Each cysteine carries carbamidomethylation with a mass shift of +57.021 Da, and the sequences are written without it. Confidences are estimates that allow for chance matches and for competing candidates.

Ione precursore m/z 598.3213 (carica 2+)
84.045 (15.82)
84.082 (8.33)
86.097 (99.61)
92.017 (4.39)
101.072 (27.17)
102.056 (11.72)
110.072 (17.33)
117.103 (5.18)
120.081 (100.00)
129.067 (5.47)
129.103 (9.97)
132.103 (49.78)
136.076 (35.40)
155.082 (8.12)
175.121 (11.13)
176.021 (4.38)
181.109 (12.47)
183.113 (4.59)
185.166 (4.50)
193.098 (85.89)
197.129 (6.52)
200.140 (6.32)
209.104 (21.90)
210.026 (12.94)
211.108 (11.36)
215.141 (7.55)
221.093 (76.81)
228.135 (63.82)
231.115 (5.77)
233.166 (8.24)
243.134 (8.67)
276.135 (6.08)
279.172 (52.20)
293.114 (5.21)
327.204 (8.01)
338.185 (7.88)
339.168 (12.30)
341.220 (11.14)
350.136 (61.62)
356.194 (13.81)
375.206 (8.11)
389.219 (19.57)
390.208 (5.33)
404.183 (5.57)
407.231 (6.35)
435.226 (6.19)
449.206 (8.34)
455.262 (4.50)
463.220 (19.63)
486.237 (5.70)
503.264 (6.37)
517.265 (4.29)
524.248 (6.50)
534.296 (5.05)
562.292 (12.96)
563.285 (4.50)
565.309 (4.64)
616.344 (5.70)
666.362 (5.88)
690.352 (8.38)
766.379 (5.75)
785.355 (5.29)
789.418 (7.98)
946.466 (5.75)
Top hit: GYEIVQVQFI
Probability correct: 99%
Modified residues: none; Chemical formula: C57H86N12O16; Share of listed intensity explained: 77%; Precursor neutral mass: 1194.628 Da; Order taken from the database: G1-Y2
Matched peaks: y1 = 132.103, y2 = 279.172, y3 = 407.231, b2 = 221.093, b3 = 350.136, b4 = 463.220, b5 = 562.292, b6 = 690.352, b7 = 789.418, y3-H2O = 389.219, y3-NH3 = 390.208, a2 = 193.098, a4 = 435.226, a5 = 534.296, internal VQ-CO = 200.140, internal EI-CO = 215.141, internal VQ = 228.135, internal EI = 243.134, internal QF = 276.135, internal YE = 293.114, internal VQV = 327.204, internal IVQ = 341.220, internal QVQ = 356.194, internal VQF = 375.206, internal VQVQ = 455.262, internal QVQF = 503.264, imm(E-H2O) = 84.045, imm(L/I) = 86.097, imm(Q) = 101.072, imm(E) = 102.056, imm(F) = 120.081, imm(Y) = 136.076

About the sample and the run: Protein digestion was performed with trypsin. Instrument used: Q Exactive.